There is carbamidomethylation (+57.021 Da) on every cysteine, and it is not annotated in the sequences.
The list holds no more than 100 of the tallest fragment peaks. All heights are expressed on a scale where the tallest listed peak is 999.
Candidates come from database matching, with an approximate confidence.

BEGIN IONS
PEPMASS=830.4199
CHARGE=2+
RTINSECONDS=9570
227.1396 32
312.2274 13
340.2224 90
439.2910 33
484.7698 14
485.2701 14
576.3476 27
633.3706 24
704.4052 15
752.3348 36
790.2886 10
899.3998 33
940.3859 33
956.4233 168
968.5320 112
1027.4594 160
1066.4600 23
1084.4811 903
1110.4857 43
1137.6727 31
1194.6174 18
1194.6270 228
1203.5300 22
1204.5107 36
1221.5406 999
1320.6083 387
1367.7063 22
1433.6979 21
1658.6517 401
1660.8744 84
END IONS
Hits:
1. [Acetyl]-AIIVHGAGFSTCTQR (0.99)
PTMs: acetylation on the N-terminus | Formula: C71H114N22O22S | Precursor error: +3.2 ppm | Share of listed intensity explained: 74% | Bond coverage: 8 of 14 | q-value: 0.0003 | Protein's organism: Physcomitrium patens
Fragment annotation: y6 752.3348, y7 899.3998, y8 956.4233, y9 1027.4594, y10 1084.4811, y11 1221.5406, y12 1320.6083, y13 1433.6979, b2 227.1396, b3 340.2224, b4 439.2910, b5 576.3476, b6 633.3706, b7 704.4052, y11-H2O 1203.5300, y11-NH3 1204.5107, a3 312.2274

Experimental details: The sample material stems from Physcomitrium patens. Enzyme used for proteolysis: trypsin. Spectra from LTQ Orbitrap Velos.